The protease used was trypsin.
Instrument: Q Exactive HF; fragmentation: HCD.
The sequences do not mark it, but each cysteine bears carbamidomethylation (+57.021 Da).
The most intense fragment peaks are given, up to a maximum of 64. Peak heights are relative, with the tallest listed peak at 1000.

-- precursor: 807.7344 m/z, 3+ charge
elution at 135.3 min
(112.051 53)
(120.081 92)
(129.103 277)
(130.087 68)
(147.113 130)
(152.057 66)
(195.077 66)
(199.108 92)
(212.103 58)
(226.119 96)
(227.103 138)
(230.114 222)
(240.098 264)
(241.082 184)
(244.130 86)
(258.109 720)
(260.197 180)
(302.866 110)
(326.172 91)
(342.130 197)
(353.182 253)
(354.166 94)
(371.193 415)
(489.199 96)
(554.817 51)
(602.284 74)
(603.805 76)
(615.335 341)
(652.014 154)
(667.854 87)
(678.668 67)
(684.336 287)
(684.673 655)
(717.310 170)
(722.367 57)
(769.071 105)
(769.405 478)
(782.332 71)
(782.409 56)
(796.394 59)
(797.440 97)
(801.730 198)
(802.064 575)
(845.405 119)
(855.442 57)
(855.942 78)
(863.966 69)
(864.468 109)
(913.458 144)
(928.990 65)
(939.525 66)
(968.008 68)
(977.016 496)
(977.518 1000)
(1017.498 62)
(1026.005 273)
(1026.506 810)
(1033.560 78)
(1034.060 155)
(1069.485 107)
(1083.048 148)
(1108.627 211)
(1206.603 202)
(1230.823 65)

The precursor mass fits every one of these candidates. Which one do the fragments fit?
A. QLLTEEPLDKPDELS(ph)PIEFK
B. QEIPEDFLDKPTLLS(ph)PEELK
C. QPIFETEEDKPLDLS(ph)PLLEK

Candidate B, QEIPEDFLDKPTLLS(ph)PEELK.

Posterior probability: 99%
Identified fragments:
120.081 → immonium F
129.103 → y1-H2O
130.087 → y1-NH3
147.113 → y1
199.108 → internal PT
227.103 → internal PE
230.114 → a2
240.098 → b2-H2O
241.082 → b2-NH3
244.130 → internal DK
258.109 → b2
260.197 → y2
342.130 → internal PED
353.182 → b3-H2O
354.166 → b3-NH3
371.193 → b3
489.199 → internal PEDF
554.817 → y10-H3PO4++
602.284 → internal PEDFL
603.805 → y10++
615.335 → y5
667.854 → y11++
684.336 → y17+++
684.673 → y17+++ M+1
717.310 → internal PEDFLD
782.332 → y6
797.440 → y7-H3PO4
801.730 → prec-H2O+++
802.064 → prec-NH3+++
855.442 → y14++
855.942 → y14++ M+1
863.966 → y15-H3PO4++
864.468 → y15-H3PO4++ M+1
977.016 → y17-H3PO4++
977.518 → y17-H3PO4++ M+1
1017.498 → y17-NH3++
1026.005 → y17++
1033.560 → y18-H3PO4++
1034.060 → y18-H3PO4++ M+1
1069.485 → b9-H2O
1108.627 → y10-H3PO4
1206.603 → y10